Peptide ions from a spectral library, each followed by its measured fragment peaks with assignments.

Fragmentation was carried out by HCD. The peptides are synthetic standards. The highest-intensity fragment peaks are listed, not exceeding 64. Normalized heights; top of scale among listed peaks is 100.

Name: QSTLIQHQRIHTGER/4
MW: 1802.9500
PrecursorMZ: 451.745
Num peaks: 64
110.071 3 immonium H
129.102 14
136.076 4
147.113 3
159.077 3 internal-TG
171.076 2
175.119 2 y1
187.071 3 internal-GE
187.144 4 internal-TL-CO
199.180 2
209.092 3
215.138 2 internal-TL
349.849 3
361.184 3 y3
372.962 2
378.536 5 y9^3
385.208 3
390.178 5
393.470 2
398.223 3
412.219 2 b4-H2O
413.202 4 b4-NH3
415.219 6
415.548 8
421.222 7 y10^3
434.232 3
436.236 2
438.482 8
438.733 8
442.246 2
442.740 13
442.987 25
443.237 15
445.227 5
445.552 9
446.223 4
447.242 100 p-H2O^4
447.492 99 p-NH3^4
458.916 33 y11^3
462.229 3 y4
496.612 18 y12^3
498.771 7 y8^2
524.267 9
530.293 14 y13^3
533.740 5
533.912 4
539.256 2
559.305 12 y14^3
563.259 2
563.594 13
563.786 2
564.252 3
567.300 17 y9^2
569.256 4
584.766 13
591.814 2
592.763 2
596.315 17
619.781 8
620.273 5
626.771 5
627.817 7
631.330 11 y10^2
687.873 5 y11^2
Posterior probability: 0.99

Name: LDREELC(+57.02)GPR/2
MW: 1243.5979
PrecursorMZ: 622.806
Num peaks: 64
129.102 10
147.112 3
175.118 5 y1
203.102 2
229.118 2 b2
231.097 2
255.145 2 y2-NH3
279.059 3
279.077 2
312.166 7 y3-NH3
329.193 4 y3
385.220 5 b3
418.707 2
431.626 2
472.198 2 y4-NH3
489.225 3 y4
500.236 3 y8-NH3^2
508.751 100 y8^2
514.262 2 b4
515.276 3
544.250 2
557.754 2 y9-NH3^2
558.744 3
566.769 3
577.301 7
582.782 2
583.294 10
590.318 2
590.805 3
591.288 32
591.801 3
592.790 3
593.785 2
594.247 14
600.306 3
600.808 5
601.795 6
602.307 16 y5
604.785 3
605.292 35
605.783 4
608.794 2
613.266 3
613.803 21 p-H2O^2
614.295 79 p-NH3^2
616.644 3
618.556 2
643.301 11 b5
731.349 5 y6
756.388 3 b6
816.914 2
819.381 2
821.643 2
823.867 2
827.792 2
860.389 8 y7
916.421 5 b7
973.435 3 b8
997.489 4
1000.460 2
1069.497 2
1070.485 3 b9
1088.509 3
1114.493 3 y9-NH3
Posterior probability: 0.99

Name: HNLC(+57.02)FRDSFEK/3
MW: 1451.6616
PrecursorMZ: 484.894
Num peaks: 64
110.071 100 immonium H
120.081 30 immonium F
129.102 41 y1-H2O
130.086 31 y1-NH3
133.043 5 immonium C(cam)
136.076 6
138.066 4
147.113 22 y1
159.092 3
175.119 4
183.112 3
200.139 10 internal-NL-CO
207.088 12
224.114 2 a2
228.133 3 internal-NL
235.083 8 b2-NH3
240.134 6
252.109 22 b2
258.144 11 y2-H2O
276.154 4 y2
347.182 7 b3-H2O
365.192 4 b3
472.213 9 b7^2
492.729 3
493.224 4 y4-NH3
501.731 4
506.723 3 b8-H2O^2
507.219 5 b4-H2O
510.256 2 y4
515.729 14 b8^2
566.747 5
575.267 11
580.761 2
582.801 2
583.302 2
589.266 3 b9^2
601.289 3 y9^2
625.290 3 y5
639.345 3
686.394 3
692.330 2
779.352 3
785.336 3
799.479 3
806.361 4
865.400 3
876.383 2
893.388 4
898.425 6
914.385 4
926.414 4
928.445 3 y7
942.374 4
960.394 3
1012.466 10
1023.445 3
1027.468 6
1040.463 4
1055.461 4
1088.484 5 y8
1141.508 10
1152.476 4
1169.504 5
1187.529 2
Posterior probability: 0.99

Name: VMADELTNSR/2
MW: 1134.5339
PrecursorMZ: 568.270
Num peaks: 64
110.072 2
120.081 4
129.102 4
130.086 2
136.076 2
147.113 4
155.118 40
157.133 1
165.102 2
175.090 4 internal-MA-CO
175.119 5 y1
183.113 1
187.071 3 internal-AD
199.180 3
201.123 1
203.085 4 internal-MA
203.121 68 a2
214.090 1
215.139 1 internal-LT
218.150 2
227.176 1
231.116 28 b2
245.076 2 internal-DE
262.151 3 y2
302.154 3 b3
316.114 4 internal-ADE
318.112 4 internal-MAD
338.182 5
358.161 1 internal-DEL
359.168 2 y3-NH3
365.223 1
376.194 5 y3
417.177 2 b4
429.199 1 internal-ADEL
447.155 2 internal-MADE
460.215 2 y4-NH3
464.185 1
477.241 19 y4
508.212 3
517.258 3
524.243 1
528.283 2
541.276 2
545.769 5
558.778 1
559.792 1
563.259 1
590.326 20 y5
607.285 2
701.358 3 y6-H2O
719.368 24 y6
726.322 1
764.410 2
770.349 2
777.295 1
816.384 2 y7-H2O
827.398 3
834.396 34 y7
887.420 4 y8-H2O
889.402 1
905.432 100 y8
908.337 3
917.411 1
1036.473 14 y9
Posterior probability: 0.90

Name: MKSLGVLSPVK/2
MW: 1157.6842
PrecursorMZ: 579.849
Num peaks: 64
110.071 1
120.081 3
129.102 100 y1-H2O
130.087 7 y1-NH3
136.076 2
147.113 14 y1
157.097 2 internal-GV
167.118 1
169.134 4 internal-PV-CO
171.113 2 internal-LG
173.129 5 internal-SL-CO
175.120 2
185.092 2 internal-SP
197.128 5 internal-PV
198.125 2 internal-KS-H2O
201.123 3 internal-SL
212.139 2
215.120 3
216.134 1 internal-KS
226.118 2
243.115 3 b2-NH3
244.128 2
246.181 3 y2
258.145 6 internal-SLG
260.142 11 b2
270.181 4 internal-LGV
284.162 2 internal-SPV
294.181 2
298.176 1 internal-LSP
311.208 1 internal-KSL-H2O
312.191 1
325.223 3 y3-H2O
329.165 2 b3-H2O
329.218 6 internal-KSL
339.203 5
343.234 36 y3
347.175 7 b3
357.213 9 internal-SLGV
412.257 2 y4-H2O
426.236 1
430.265 19 y4
442.302 1
452.287 2
470.300 2
485.309 1
495.249 2
514.328 3 y10^2
525.336 2 y5-H2O
539.321 1
543.351 8 y5
553.331 1
557.327 1
561.299 1
616.349 1 b6
642.417 3 y6
685.428 2
699.440 17 y7
798.453 1 b8-H2O
812.523 9 y8
816.469 2 b8
829.404 1
881.545 4 y9-H2O
899.556 33 y9
1027.648 4 y10
Posterior probability: 0.99

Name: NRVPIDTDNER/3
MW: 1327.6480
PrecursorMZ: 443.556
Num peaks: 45
120.081 1
129.102 2
158.093 1 y1-NH3
171.077 1
171.616 3
175.119 9 y1
183.149 5 internal-PI-CO
185.613 4 b3^2
189.087 3 internal-DT-CO
199.071 2 internal-DT-H2O
211.144 1 internal-PI
217.082 2 internal-DT
220.142 1
234.140 7 b4^2
254.125 6 b2-NH3
271.151 19 b2
276.685 3
304.162 3 y2
317.644 1 y5^2
326.171 6 internal-PID
342.225 10 a3
353.193 3 b3-NH3
366.149 2 y6-H2O^2
370.219 100 b3
384.151 2
401.178 3 y3-NH3
418.204 23 y3
467.273 2 b4
516.205 2 y4-NH3
533.231 18 y4
552.362 8 a5
580.357 9 b5
597.382 1
602.325 1
616.268 1 y5-H2O
617.258 1 y5-NH3
623.406 1
634.279 23 y5
695.384 11 b6
714.270 2
731.291 14 y6-H2O
733.284 1
749.306 34 y6
844.379 2 y7-H2O
862.391 2 y7
Posterior probability: 0.99